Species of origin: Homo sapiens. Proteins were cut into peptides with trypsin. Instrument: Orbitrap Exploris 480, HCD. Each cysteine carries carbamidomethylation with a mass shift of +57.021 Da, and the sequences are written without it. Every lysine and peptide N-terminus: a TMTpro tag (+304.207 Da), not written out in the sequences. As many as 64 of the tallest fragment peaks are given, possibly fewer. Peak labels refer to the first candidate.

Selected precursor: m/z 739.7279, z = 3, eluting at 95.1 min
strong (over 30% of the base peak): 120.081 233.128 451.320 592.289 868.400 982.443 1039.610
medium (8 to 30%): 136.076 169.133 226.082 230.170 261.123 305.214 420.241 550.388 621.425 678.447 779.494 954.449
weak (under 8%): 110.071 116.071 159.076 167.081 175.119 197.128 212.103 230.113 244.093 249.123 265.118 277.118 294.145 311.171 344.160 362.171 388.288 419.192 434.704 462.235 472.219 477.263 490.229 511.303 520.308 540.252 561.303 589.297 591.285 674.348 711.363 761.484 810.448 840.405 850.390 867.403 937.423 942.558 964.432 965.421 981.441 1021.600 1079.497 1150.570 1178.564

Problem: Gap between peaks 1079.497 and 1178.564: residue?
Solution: A residue mass of 99.068, that of valine (V), matches the observed gap of 99.067.

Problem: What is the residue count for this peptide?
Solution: 15 residues.

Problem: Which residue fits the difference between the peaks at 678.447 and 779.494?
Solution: Spacing 101.047 -> threonine (T), residue mass 101.048.

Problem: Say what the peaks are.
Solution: 451.32 [y1 +K]; 550.39 [y2 +V]; 621.43 [y3 +A]; 678.45 [y4 +G]; 779.49 [y5 +T]; 942.56 [y6 +Y]; 1039.61 [y7 +P]; 520.31 [y7++]; 420.24 [b1 +D]; 477.26 [b2 +G]; 592.29 [b3 +D]; 868.40 [b5 +FE]; 982.44 [b6 +N]; 1079.50 [b7 +P]; 1178.56 [b8 +V]; 761.48 [y5-H2O]; 1021.60 [y7-H2O]; 511.30 [y7-H2O++]; 850.39 [b5-H2O]; 964.43 [b6-H2O]; 965.42 [b6-NH3]; 840.41 [a5]; 954.45 [a6]; 1150.57 [a8]; 159.08 [int. TG]; 169.13 [int. PV-CO]; 197.13 [int. PV]; 212.10 [int. NP]; 226.08 [int. EN-H2O]; 230.11 [int. TGA]; 233.13 [int. PY-CO]; 244.09 [int. EN]; 249.12 [int. FE-CO]; 261.12 [int. PY]; 265.12 [int. YT]; 277.12 [int. FE]; 311.17 [int. NPV]; 344.16 [int. PYT-H2O]; 362.17 [int. PYT]; 419.19 [int. PYTG]; 490.23 [int. PYTGA]; 589.30 [int. PYTGAV]; 120.08 [imm F]; 136.08 [imm Y]; 305.21 [intact tag]

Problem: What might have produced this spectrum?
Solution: DGDFENPVPYTGAVK
ID confidence: almost certain, 99%
Other candidates: none in contention

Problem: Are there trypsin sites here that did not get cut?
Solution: None.

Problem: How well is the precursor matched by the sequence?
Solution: The m/z should be 739.7276 in theory, so the error is +0.4 ppm.

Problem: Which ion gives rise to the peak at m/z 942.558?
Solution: What appears at m/z 942.558 is y6, namely the last 6 residues (YTGAVK), charge 1+.